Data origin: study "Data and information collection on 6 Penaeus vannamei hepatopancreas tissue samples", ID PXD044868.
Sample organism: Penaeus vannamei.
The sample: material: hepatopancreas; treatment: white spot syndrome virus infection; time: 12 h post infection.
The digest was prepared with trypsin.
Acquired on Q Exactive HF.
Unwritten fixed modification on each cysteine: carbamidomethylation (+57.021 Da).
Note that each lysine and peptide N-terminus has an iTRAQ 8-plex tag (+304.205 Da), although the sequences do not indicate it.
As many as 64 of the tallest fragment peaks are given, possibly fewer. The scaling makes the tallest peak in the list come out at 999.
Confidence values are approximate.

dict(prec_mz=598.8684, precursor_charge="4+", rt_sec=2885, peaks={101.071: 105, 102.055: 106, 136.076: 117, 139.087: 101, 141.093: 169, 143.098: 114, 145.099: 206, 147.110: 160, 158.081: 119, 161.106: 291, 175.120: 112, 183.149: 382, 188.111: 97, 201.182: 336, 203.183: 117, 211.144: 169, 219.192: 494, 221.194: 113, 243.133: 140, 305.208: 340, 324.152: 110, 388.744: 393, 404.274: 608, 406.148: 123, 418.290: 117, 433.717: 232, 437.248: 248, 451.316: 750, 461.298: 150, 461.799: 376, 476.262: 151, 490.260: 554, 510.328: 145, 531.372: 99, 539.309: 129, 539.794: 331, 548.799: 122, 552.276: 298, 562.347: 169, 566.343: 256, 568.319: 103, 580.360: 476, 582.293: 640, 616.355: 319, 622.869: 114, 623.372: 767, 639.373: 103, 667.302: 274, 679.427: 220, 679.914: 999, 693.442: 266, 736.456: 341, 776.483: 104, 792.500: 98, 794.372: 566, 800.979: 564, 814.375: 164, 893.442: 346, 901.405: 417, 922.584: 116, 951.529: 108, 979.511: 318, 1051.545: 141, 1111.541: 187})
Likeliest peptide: KNAPPELLEVLEK 99%
Modifications: only the fixed ones
Molecular formula: C88[13C]21H186N25[15N]3O30
Calculated mass: 2391.4505 Da
Explained intensity: 31%
Bond coverage: 9 of 12
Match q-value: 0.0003
Neutral mass: 2391.444 Da
Matched peaks: b(7)++ (679.914); b(6)++ (623.372); y(1) (451.316); b(9)++ (800.979); y(2) (580.360); b(3)++ (461.799); b(8)++ (736.456); y(3) (693.442); y(2)-H2O (562.347); b(4)++ (510.328); b(3) (922.584); int PPE (324.152); immonium E (102.055)